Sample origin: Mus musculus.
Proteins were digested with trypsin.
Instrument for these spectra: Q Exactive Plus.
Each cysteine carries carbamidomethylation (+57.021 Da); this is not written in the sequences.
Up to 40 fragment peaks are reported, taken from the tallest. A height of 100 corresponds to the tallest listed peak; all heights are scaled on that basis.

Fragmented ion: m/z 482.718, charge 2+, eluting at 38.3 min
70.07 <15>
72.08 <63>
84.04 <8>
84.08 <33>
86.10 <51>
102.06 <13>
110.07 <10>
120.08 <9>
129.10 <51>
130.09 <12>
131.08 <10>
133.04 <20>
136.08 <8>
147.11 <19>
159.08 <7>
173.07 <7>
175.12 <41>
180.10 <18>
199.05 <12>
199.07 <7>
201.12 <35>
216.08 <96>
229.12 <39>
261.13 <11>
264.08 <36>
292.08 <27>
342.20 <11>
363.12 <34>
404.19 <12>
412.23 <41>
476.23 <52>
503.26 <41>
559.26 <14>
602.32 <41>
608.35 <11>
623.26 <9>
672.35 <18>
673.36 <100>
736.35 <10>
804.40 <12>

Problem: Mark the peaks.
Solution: 175.12 (y1) | 404.19 (y3) | 503.26 (y4) | 602.32 (y5) | 673.36 (y6) | 804.40 (y7) | 292.08 (b2) | 363.12 (b3) | 133.04 (a1) | 264.08 (a2) | 72.08 (imm. V)

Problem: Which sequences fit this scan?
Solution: CMAVVNDR 0.90

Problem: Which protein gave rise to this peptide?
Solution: C-Jun-amino-terminal kinase-interacting protein 3 (Mapk8ip3, Q9ESN9), residues 1052 to 1059; it is shared, with other genes numbering 1.

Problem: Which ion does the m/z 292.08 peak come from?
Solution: m/z 292.08 is labelled b2, which refers to the first 2 residues (CM), charge 1+.